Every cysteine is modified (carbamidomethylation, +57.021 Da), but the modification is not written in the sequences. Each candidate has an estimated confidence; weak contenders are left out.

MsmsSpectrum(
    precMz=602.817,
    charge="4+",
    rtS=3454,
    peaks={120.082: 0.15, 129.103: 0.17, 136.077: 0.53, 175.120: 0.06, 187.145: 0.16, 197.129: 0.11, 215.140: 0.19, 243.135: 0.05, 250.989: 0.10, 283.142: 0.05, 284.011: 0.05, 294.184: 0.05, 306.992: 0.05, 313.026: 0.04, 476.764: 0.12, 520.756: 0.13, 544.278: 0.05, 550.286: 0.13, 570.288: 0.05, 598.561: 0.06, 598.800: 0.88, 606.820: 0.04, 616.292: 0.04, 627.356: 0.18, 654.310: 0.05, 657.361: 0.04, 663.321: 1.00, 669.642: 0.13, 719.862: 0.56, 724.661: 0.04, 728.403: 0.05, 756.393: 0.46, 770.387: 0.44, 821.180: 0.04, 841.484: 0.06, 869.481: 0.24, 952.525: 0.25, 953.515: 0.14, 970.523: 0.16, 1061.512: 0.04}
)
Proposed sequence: ERLLDELTLEGVARYMQSER
Match probability: 0.90
PTMs: none
Bonds covered: 9 of 19
Source protein: NAD-dependent protein deacetylase sirtuin-2 (SIRT2, Q8IXJ6)
Residues: 56-75
Organism: Homo sapiens
Neutral mass: 2407.239 Da
Residues the ladder does not order: E1-D5, A13-E19
Peak identities: 663.321 -> y_11++; 598.800 -> y_10++; 719.862 -> y_12++; 136.077 -> Imm-Y; 756.393 -> b_6+; 770.387 -> y_13++; 952.525 -> b_8-H2O+; 869.481 -> b_7+; 215.140 -> internal LT; 627.356 -> b_5+; 187.145 -> internal LT-CO; 970.523 -> b_8+; 520.756 -> y_8++; 476.764 -> b_8-H2O++; 197.129 -> internal LT-H2O; 598.561 -> p-NH3++++; 175.120 -> y_1+; 841.484 -> a_7+; 243.135 -> internal EL; 654.310 -> y_11-H2O++; 728.403 -> a_6+; 570.288 -> y_9++

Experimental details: Species: Homo sapiens. The proteins had been digested by trypsin. These are HCD spectra.